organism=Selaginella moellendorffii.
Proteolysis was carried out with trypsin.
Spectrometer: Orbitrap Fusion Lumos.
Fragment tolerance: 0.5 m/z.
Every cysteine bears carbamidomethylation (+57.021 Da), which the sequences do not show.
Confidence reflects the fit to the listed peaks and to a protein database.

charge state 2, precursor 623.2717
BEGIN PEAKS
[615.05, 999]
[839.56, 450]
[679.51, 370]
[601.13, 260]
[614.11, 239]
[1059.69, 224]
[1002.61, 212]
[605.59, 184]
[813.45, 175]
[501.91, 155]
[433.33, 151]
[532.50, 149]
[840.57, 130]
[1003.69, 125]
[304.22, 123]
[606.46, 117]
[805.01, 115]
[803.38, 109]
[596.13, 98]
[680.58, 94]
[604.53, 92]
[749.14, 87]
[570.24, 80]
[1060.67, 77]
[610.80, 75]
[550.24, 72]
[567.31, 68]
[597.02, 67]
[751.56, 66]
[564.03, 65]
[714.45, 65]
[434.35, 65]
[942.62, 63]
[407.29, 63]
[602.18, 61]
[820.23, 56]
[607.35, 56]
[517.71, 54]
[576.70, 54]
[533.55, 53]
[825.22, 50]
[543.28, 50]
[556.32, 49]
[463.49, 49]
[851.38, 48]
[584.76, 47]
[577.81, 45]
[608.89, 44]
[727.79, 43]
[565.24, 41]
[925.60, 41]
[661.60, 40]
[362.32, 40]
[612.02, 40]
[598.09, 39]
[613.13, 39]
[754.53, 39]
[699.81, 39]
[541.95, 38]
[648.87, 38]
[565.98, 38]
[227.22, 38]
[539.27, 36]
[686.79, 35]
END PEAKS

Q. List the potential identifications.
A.
* WGYCFVEER | 99%

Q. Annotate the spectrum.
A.
| m/z | ion |
|---|---|
| 304.22 | y2 +ER |
| 433.33 | y3 +E |
| 532.50 | y4 +V |
| 679.51 | y5 +F |
| 839.56 | y6 +C |
| 1002.61 | y7 +Y |
| 501.91 | y7++ |
| 1059.69 | y8 +G |
| 407.29 | b3 +WGY |
| 567.31 | b4 +C |
| 714.45 | b5 +F |
| 813.45 | b6 +V |
| 942.62 | b7 +E |
| 533.55 | y4 iso1 |
| 680.58 | y5 iso1 |
| 840.57 | y6 iso1 |
| 1003.69 | y7 iso1 |
| 1060.67 | y8 iso1 |

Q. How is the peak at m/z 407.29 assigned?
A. The ion at m/z 407.29 is b3, corresponding to the first 3 residues (WGY), charge 1+.

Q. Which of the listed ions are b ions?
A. b3, b4, b5, b6 and b7.

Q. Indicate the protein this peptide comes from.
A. Chitin-binding type-1 domain-containing protein (SELMODRAFT_443112, D8RYP3), residues 151 to 159; it is shared, with other genes numbering 2.

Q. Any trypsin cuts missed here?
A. Zero.